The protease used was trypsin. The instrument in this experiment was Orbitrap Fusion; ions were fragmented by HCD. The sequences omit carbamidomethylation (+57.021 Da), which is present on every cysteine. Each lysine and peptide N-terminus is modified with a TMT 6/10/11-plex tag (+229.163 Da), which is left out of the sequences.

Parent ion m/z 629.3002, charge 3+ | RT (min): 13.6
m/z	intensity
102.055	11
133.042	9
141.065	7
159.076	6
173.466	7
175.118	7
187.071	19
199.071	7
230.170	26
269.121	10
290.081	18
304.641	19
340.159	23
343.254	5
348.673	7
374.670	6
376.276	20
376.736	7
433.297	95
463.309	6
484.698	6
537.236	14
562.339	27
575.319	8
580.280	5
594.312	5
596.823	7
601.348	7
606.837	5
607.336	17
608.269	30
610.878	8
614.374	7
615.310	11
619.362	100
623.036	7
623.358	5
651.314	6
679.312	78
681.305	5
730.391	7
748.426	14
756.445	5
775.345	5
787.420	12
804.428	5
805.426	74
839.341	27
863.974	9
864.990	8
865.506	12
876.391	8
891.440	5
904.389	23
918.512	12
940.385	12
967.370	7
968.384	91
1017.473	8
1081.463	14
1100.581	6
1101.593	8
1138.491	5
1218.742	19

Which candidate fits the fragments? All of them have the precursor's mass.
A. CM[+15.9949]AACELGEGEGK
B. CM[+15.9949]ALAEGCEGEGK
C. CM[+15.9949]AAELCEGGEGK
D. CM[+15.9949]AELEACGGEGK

Choose A, CM[+15.9949]AACELGEGEGK. Number of matched b and y ions: 13 for A, 7 for B, 9 for C and 6 for D.

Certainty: very high, 99%
Peaks accounted for:
102.055: imm E
133.042: imm C(cam)
159.076: GE-CO internal
187.071: GE internal
230.170: tag ion
290.081: CE internal
376.276: y1
433.297: y2
537.236: b2
562.339: y3
580.280: a3
601.348: y4-H2O
608.269: b3
615.310: b4-CH4SO
619.362: y4
651.314: a4
679.312: b4
730.391: y5-H2O
775.345: b5-CH4SO
787.420: y6-H2O
805.426: y6
839.341: b5
904.389: b6-CH4SO
918.512: y7
940.385: a6
968.384: b6
1017.473: b7-CH4SO
1081.463: b7
1138.491: b8